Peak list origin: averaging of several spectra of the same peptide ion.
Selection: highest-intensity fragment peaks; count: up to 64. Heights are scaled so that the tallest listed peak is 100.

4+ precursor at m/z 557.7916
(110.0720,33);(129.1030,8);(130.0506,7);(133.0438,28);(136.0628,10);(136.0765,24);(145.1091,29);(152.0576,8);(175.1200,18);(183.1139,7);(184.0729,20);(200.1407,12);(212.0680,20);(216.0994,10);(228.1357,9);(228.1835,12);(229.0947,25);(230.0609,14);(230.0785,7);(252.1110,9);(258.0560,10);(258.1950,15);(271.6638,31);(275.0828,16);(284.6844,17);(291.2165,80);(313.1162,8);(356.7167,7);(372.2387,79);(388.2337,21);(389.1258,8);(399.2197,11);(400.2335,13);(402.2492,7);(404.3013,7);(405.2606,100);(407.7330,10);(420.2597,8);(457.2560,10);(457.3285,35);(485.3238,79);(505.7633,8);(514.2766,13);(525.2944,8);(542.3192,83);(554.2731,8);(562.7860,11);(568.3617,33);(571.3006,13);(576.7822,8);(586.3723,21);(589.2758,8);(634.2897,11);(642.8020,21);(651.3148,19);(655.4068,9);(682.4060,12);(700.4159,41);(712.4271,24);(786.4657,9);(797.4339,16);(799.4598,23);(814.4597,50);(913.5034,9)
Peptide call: [iTRAQ4plex]-INITNNIC[Carbamidomethyl]NNNSGIHNK[iTRAQ4plex] (prob. 99%)
PTMs: an iTRAQ 4-plex tag on the N-terminus, carbamidomethylation on C8 and an iTRAQ 4-plex tag on K17
Bond coverage: 16 of 16
Order not shown by the fragments: none
Matched peaks:
m/z 110.0720: imm(H)
m/z 133.0438: imm(C(cam))
m/z 145.1091: whole tag
m/z 200.1407: int. NI-CO
m/z 216.0994: int. TN
m/z 228.1357: int. NI
m/z 229.0947: int. NN
m/z 252.1110: int. HN
m/z 258.1950: b1
m/z 271.6638: y3^2+
m/z 275.0828: int. C[Carbamidomethyl]N
m/z 291.2165: y1
m/z 356.7167: y5^2+
m/z 372.2387: b2
m/z 388.2337: y2-NH3
m/z 389.1258: int. C[Carbamidomethyl]NN
m/z 400.2335: y6^2+
m/z 405.2606: y2
m/z 457.2560: y7^2+
m/z 457.3285: a3
m/z 485.3238: b3
m/z 505.7633: y8-NH3^2+
m/z 514.2766: y8^2+
m/z 525.2944: y3-NH3
m/z 542.3192: y3
m/z 562.7860: y9-NH3^2+
m/z 568.3617: b4-H2O
m/z 571.3006: y9^2+
m/z 586.3723: b4
m/z 642.8020: y10-NH3^2+
m/z 651.3148: y10^2+
m/z 655.4068: y4
m/z 682.4060: b5-H2O
m/z 700.4159: b5
m/z 712.4271: y5
m/z 786.4657: a6
m/z 797.4339: b6-NH3
m/z 799.4598: y6
m/z 814.4597: b6
m/z 913.5034: y7

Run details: The sample material stems from Plasmodium falciparum. Fragmentation was carried out by HCD.